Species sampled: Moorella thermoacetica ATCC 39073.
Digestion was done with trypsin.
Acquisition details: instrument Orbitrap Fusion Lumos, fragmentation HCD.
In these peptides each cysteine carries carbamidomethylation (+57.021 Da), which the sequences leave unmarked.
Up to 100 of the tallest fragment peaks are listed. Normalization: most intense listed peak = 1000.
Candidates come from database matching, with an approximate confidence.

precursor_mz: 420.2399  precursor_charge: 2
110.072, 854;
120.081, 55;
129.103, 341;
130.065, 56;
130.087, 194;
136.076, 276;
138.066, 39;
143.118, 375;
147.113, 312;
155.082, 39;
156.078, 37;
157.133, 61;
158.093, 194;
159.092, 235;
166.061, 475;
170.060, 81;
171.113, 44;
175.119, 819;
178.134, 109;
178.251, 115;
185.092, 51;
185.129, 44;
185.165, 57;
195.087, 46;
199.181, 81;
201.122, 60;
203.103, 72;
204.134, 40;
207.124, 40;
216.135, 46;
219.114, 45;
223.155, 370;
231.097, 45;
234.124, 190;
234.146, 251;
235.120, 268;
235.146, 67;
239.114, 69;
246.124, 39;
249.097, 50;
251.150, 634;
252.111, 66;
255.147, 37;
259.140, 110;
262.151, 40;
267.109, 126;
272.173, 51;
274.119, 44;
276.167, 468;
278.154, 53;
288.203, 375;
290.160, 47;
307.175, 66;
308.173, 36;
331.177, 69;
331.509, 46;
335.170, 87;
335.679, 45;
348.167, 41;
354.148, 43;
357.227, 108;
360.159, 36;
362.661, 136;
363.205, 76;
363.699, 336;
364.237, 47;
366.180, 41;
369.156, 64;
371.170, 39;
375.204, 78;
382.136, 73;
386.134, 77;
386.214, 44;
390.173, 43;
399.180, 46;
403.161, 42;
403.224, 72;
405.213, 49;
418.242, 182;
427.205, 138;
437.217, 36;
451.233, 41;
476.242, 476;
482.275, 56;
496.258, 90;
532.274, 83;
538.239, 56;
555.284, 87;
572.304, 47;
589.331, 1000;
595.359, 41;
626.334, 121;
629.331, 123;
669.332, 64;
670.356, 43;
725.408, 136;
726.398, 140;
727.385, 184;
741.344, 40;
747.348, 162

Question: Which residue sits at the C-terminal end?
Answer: Arginine, R.

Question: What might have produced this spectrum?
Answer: IHLAETR [99%]

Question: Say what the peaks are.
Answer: 175.119 [y1]; 276.167 [y2]; 405.213 [y3]; 589.331 [y5]; 363.699 [y6++]; 251.150 [b2]; 364.237 [b3]; 158.093 [y1-NH3]; 259.140 [y2-NH3]; 572.304 [y5-NH3]; 223.155 [a2]; 451.233 [internal HLAE]; 110.072 [immonium H]